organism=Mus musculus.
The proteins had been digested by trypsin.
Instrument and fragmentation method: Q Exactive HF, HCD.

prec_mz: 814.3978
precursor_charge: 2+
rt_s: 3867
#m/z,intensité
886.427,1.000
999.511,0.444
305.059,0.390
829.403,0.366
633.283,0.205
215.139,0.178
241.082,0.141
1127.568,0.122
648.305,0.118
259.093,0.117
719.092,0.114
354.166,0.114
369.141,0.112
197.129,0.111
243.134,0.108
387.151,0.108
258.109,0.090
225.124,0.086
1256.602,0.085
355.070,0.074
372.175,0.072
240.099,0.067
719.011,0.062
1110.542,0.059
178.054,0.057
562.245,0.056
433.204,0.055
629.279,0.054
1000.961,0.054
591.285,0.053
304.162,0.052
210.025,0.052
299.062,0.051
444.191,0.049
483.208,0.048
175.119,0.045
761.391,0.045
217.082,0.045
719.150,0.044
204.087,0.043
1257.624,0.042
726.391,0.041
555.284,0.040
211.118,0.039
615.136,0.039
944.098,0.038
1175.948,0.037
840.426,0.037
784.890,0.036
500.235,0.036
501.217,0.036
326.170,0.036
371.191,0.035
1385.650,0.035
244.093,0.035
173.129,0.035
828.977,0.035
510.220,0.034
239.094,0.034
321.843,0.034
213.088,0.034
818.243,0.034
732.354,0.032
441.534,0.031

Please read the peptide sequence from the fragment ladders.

Precursor (2+) at m/z 814.3978: neutral mass 1626.781 Da.

y ions read from the C-terminal end; the starting point is water plus a proton (19.018):
y1 175.119: +156.101 = R
y2 304.162: +129.043 = tentatively E
y3 433.204: +129.042 = E
y4 562.245: +129.041 = E
y5 633.283: +71.038 = A
y6 732.354: +99.071 = V
y7 829.403: +97.049 = P
y8 886.427: +57.024 = G
y9 999.511: +113.084 = L/I
y10 1127.568: +128.057 = Q
y11 1256.602: +129.034 = E
y12 1385.650: +129.048 = E
Last y ion to whole peptide (MH+): 242.14 = a gap that could be E + L/I, or K + N

b ladder, starting at 1.007 for a proton, read from the N-terminus:
b2 243.134: +242.127 = a gap that could be E + L/I, or K + N
b3 372.175: +129.041 = E
b4 501.217: +129.042 = E
b5 629.279: +128.062 = Q

Together the steps give <242.127>EEQLGPVAEE<129.043>R, with each open stretch written as its mass. Leu and Ile weigh the same, so both are written L.

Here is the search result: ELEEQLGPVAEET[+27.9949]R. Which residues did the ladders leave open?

EL weighs 242.127, for the gap of 242.127.
T[+27.9949] weighs 129.043, for the gap of 129.043.
Whole peptide: calculated 1626.774 Da, measured 1626.781.

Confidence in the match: high
Annotation: y8 at 886.427; y9 at 999.511; y7 at 829.403; y5 at 633.283; a2 at 215.139; internal EE-H2O at 241.082; y10 at 1127.568; internal EE at 259.093; b3-H2O at 354.166; internal EEQ-H2O at 369.141; internal PV at 197.129; b2 at 243.134; internal EEQ at 387.151; internal EQ at 258.109; b2-H2O at 225.124; y11 at 1256.602; b3 at 372.175; internal EQ-H2O at 240.099; y10-NH3 at 1110.542; y4 at 562.245; y3 at 433.204; b5 at 629.279; y2 at 304.162; b4-H2O at 483.208; y1 at 175.119; y10-H2O²⁺ at 555.284; internal LEEQ at 500.235; b4 at 501.217; internal EQL at 371.191; y12 at 1385.650; y6 at 732.354